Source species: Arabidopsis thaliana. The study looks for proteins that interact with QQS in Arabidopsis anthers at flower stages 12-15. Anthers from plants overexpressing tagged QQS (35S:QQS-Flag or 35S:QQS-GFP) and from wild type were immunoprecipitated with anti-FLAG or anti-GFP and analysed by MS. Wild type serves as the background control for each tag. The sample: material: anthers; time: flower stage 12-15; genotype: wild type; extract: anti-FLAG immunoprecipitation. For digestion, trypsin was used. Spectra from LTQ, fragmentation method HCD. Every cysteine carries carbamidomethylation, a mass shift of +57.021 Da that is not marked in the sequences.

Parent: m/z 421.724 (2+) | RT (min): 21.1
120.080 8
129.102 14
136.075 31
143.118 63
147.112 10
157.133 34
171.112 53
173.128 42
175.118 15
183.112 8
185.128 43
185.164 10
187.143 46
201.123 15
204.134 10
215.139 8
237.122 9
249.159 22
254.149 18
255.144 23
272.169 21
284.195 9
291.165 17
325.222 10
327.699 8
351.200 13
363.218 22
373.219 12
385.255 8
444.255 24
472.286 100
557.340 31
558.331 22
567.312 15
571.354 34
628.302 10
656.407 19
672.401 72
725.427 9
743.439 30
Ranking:
1. TLNYFGK - 0.30
Fragment assignments:
120.080 8 imm(F)
129.102 14 y1-18
136.075 31 imm(Y)
143.118 63 ?
147.112 10 y1
157.133 34 ?
171.112 53 ?
173.128 42 ?
175.118 15 ?
183.112 8 ?
185.128 43 ?
185.164 10 ?
187.143 46 a2
201.123 15 ?
204.134 10 y2
215.139 8 b2
237.122 9 ?
249.159 22 ?
254.149 18 ?
255.144 23 ?
272.169 21 ?
284.195 9 ?
291.165 17 ?
325.222 10 ?
327.699 8 ?
351.200 13 y3
363.218 22 ?
373.219 12 ?
385.255 8 ?
444.255 24 ?
472.286 100 ?
557.340 31 ?
558.331 22 ?
567.312 15 ?
571.354 34 ?
628.302 10 y5
656.407 19 ?
672.401 72 ?
725.427 9 ?
743.439 30 ?